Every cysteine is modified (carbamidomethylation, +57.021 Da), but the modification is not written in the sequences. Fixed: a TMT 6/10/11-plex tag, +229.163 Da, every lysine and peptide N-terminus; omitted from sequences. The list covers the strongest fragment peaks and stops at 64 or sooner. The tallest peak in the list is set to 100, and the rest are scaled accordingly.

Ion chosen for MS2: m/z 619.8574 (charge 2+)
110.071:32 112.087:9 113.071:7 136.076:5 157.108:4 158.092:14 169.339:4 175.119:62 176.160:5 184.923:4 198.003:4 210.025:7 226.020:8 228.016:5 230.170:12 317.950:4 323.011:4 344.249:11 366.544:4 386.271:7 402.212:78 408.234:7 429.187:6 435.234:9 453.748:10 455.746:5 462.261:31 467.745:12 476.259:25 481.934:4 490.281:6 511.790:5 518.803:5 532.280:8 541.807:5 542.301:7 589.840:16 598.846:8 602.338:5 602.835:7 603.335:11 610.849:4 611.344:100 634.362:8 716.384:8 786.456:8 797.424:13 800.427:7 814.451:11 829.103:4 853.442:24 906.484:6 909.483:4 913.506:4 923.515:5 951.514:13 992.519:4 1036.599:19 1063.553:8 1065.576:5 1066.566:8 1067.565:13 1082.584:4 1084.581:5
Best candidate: RHQYHIR - good
Molecular formula: C52[13C]4H88N19[15N]O12
Theoretical neutral mass: 1237.6995 Da
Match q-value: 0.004
Source protein: Glutamine synthetase (Glul, P15105)
Residues: 280-286
Interpreted peaks:
y1+	175.119
y5+	716.384
y6+	853.442
b1+	386.271
b4+	814.451
b5+	951.514
b5++	476.259
y1-H2O+	157.108
y1-NH3+	158.092
y3-NH3+	408.234
b3-NH3+	634.362
b4-NH3+	797.424
b5-NH3++	467.745
a4+	786.456
a5+	923.515
p-H2O++	610.849
p-NH3++	611.344
internal-HQY	429.187
imm H	110.071
imm R-NH3	112.087
imm Y	136.076
cleaved tag	230.170

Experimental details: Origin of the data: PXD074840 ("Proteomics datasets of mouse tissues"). The sample was taken from Mus musculus. Sample conditions: strain: C57BL/6N; sex: male and female mixed in TMT set. The protease used was trypsin. Acquisition details: instrument Orbitrap Exploris 240, fragmentation HCD.